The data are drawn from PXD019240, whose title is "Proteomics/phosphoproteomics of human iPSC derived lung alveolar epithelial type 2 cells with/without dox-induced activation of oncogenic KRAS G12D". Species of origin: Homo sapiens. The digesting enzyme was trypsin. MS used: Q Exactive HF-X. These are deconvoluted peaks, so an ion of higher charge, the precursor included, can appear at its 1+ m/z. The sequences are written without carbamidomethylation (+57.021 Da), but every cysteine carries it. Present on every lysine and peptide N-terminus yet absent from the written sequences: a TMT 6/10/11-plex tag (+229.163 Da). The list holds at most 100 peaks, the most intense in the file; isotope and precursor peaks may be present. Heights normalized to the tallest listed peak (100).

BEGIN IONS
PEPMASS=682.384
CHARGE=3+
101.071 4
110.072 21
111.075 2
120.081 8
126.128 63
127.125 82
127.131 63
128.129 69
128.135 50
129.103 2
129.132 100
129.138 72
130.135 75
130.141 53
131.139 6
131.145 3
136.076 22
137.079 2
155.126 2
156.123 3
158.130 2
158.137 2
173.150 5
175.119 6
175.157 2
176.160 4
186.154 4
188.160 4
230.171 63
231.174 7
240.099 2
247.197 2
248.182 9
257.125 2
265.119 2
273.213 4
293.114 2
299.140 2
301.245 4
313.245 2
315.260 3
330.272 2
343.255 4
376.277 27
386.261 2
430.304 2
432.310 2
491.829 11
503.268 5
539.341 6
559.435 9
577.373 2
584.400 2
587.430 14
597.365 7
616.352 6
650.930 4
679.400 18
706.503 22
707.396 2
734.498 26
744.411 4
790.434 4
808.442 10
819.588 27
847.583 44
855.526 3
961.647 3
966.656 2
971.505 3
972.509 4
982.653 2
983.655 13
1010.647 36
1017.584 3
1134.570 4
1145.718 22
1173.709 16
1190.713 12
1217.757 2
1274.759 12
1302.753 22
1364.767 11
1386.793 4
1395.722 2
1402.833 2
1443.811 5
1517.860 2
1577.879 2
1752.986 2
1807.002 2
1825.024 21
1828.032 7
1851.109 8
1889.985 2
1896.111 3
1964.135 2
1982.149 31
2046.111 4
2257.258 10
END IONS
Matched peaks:
376.28	y1 +K
539.34	y2 +Y
587.43	b1 +K
734.50	b2 +F
847.58	b3 +L
1010.65	b4 +Y
1173.71	b5 +Y
1302.75	b6 +E
679.40	y4-CH4SO
808.44	y5-CH4SO
971.51	y6-CH4SO
1134.57	y7-CH4SO
559.44	a1
706.50	a2
819.59	a3
982.65	a4
1145.72	a5
1274.76	a6
120.08	immonium F
136.08	immonium Y
230.17	whole tag
126.13	reporter
127.13	reporter
127.13	reporter
128.13	reporter
128.14	reporter
129.13	reporter
129.14	reporter
130.14	reporter
130.14	reporter
131.14	reporter
131.15	reporter
137.08	immonium Y isotope
231.17	whole tag isotope
Top hit: KFLYYEM(ox)GYK (secure, 99%)
Formula: C90[13C]12H152N15[15N]3O23S
Share of listed intensity explained: 77%
Protein: Glycerol-3-phosphate dehydrogenase, mitochondrial (GPD2, P43304)
Location: 597-606
Observed mass: 2044.130 Da